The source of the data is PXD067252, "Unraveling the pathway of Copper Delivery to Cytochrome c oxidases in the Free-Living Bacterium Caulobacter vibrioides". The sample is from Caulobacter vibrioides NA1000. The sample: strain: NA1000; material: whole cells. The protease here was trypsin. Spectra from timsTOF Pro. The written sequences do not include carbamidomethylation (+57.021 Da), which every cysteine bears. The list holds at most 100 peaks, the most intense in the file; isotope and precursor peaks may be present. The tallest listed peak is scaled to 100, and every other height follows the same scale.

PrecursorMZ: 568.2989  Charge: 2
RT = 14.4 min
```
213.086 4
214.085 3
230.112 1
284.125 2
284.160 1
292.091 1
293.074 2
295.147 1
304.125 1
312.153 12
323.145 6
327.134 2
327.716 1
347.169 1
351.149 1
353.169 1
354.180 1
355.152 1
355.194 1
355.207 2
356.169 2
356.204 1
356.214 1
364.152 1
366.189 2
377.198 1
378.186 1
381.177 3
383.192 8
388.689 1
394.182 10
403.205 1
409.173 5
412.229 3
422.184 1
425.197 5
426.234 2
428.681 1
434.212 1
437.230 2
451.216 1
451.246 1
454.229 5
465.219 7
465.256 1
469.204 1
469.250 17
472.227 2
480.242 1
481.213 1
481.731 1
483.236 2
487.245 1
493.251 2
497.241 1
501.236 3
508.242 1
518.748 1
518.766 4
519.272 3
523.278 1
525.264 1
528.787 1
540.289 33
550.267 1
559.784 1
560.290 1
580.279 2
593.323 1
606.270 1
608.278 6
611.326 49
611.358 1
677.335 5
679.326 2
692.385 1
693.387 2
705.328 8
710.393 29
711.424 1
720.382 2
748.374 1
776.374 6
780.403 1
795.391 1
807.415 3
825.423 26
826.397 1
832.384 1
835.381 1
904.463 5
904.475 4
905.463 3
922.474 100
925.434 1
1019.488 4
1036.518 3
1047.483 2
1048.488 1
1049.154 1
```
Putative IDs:
1. VNPDVAAGGHAK, 0.99
Formula: C48H78N16O16; Calculated monoisotopic mass: 1134.5782 Da; Mass error: +4.5 ppm; Explained intensity: 69%; Cleavages seen: 9 of 11; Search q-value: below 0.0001; Neutral mass: 1134.583 Da
Peak labels:
ion	m/z
int PD	213.086
int PDV	312.153
int AGGH	323.145
y3+	355.207
int PDVA	383.192
b4-NH3+	409.173
y4+	412.229
b10-NH3++	451.216
int PDVAA	454.229
y5+	469.250
b5-NH3+	508.242
y11++	518.766
y11++ isotope	519.272
b5+	525.264
y6+	540.289
precursor-NH3++	559.784
y7+	611.326
y8+	710.393
y9-H2O+	807.415
y9+	825.423
y10-H2O+	904.463
y10-H2O+ isotope	905.463
y10+	922.474
y11-NH3+	1019.488
y11+	1036.518